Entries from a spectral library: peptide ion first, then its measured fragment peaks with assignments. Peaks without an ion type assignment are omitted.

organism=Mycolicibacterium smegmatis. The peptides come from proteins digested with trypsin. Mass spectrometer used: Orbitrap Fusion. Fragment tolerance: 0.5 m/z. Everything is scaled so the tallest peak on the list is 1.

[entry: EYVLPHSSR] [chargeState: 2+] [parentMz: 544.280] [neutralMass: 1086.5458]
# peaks
- 135.99 (0.05) = Y immonium
- 175.11 (0.07) = y1
- 235.09 (0.15) = y4-H2O++ or y4-NH3++
- 243.62 (0.11) = y4++
- 265.13 (0.40) = a2
- 275.05 (0.06) = b2-H2O
- 292.13 (0.23) = y5++
- 293.11 (0.40) = b2
- 349.14 (0.12) = y3
- 374.15 (0.09) = b3-H2O
- 392.27 (0.10) = b3
- 469.31 (0.03) = y4-NH3
- 486.30 (0.07) = y4
- 565.32 (0.02) = y5-H2O
- 566.31 (0.06) = y5-NH3
- 583.31 (1.00) = y5
- 696.37 (0.23) = y6
- 697.34 (0.07) = y6 13C
- 795.48 (0.19) = y7
- 796.38 (0.05) = y7 13C
$$$$
Match probability: 99%

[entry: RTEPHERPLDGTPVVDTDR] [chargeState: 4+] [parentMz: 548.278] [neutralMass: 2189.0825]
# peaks
- 129.13 (0.22) = a1
- 157.07 (0.12) = y1-H2O
- 175.12 (0.36) = y1
- 311.42 (0.07) = b5++
- 359.26 (0.08) = a3
- 374.22 (0.10) = y3-NH3
- 387.18 (0.22) = b3
- 391.15 (0.39) = y3
- 506.26 (0.41) = y4
- 507.15 (0.16) = y4 13C
- 605.31 (1.00) = y5
- 606.27 (0.26) = y5 13C
- 616.35 (0.36) = b10++
- 695.48 (0.84) = b12++
- 704.41 (0.29) = y6
- 801.36 (0.19) = y7
- 959.56 (0.06) = y9
$$$$
Match probability: 99%

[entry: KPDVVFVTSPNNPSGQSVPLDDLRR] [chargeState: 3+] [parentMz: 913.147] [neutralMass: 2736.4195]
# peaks
- 175.16 (0.29) = y1
- 280.21 (0.23) = y4++
- 341.18 (0.19) = b3
- 440.23 (0.23) = b4
- 444.19 (0.16) = y3
- 539.27 (0.21) = b5
- 541.24 (0.14) = y4-H2O
- 559.28 (0.30) = y4
- 649.95 (0.11) = b12++
- 686.26 (0.20) = b6
- 834.52 (0.14) = y15++ or b16++
- 867.51 (0.15) = y7-NH3
- 882.83 (0.24) = y16++
- 907.55 (0.70) = prec-H2O+++
- 926.56 (0.18) = y17++
- 977.26 (0.54) = y18++
- 983.73 (0.17) = y8
- 1026.71 (0.43) = y19++
- 1100.25 (1.00) = y20++
- 1149.59 (0.22) = y21++
- 1180.69 (0.14) = y10-H2O
- 1199.38 (0.27) = y22++
- 1256.80 (0.17) = y23++
- 1305.49 (0.61) = y24++
$$$$
Match probability: 99%

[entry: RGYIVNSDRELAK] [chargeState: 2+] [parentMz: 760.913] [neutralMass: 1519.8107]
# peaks
- 147.15 (0.40) = y1
- 218.16 (0.39) = y2
- 331.23 (0.21) = y3
- 473.42 (0.40) = b4-NH3
- 616.35 (0.97) = y5
- 617.33 (0.43) = y5 13C
- 905.39 (1.00) = b8
- 906.44 (0.69) = b8 13C
- 1173.46 (0.26) = b10-NH3
$$$$
Match probability: 99%